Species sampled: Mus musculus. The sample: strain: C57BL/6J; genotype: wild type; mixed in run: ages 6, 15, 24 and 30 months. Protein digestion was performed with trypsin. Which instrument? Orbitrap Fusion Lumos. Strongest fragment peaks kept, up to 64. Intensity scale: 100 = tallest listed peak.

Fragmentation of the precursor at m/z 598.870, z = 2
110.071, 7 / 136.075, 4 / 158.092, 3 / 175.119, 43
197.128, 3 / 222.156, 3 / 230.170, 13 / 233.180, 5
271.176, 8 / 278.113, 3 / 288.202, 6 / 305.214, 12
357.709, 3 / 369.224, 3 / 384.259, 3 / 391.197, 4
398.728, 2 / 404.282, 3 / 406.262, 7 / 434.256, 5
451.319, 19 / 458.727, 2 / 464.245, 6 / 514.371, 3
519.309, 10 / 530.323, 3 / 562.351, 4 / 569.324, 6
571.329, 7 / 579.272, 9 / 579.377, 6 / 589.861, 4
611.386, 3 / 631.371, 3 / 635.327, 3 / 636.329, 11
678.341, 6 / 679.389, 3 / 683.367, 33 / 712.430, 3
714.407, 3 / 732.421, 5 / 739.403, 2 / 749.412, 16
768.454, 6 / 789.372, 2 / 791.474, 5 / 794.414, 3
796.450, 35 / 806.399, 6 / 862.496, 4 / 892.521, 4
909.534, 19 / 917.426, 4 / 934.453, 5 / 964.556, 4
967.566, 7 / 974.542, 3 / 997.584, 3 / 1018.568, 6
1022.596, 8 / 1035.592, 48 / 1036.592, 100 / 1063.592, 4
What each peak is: y1 +R 175.119, y2 +L 288.202, y4 +II 514.371, y6 +YN 791.474, b1 +[TMTpro]-T 406.262, b2 +Y 569.324, b3 +N 683.367, b4 +I 796.450, b5 +I 909.534, y1-17 158.092, y2-17 271.176, y3-17 384.259, y5-17 611.386, a4 768.454, prec-18^2 589.861, int(YNI) 391.197, imm(Y) 136.075, cleaved tag 305.214
Possible sequences:
1) [TMTpro]-TYNIILR (prob. 0.99)
Modifications: a TMTpro tag on the N-terminus | Theoretical neutral mass: 1195.7249 Da | Share of listed intensity explained: 35% | Cleavages seen: 6 of 6 | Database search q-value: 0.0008 | From protein: cGMP-dependent protein kinase 1 (Prkg1, P0C605) | Neutral mass: 1195.725 Da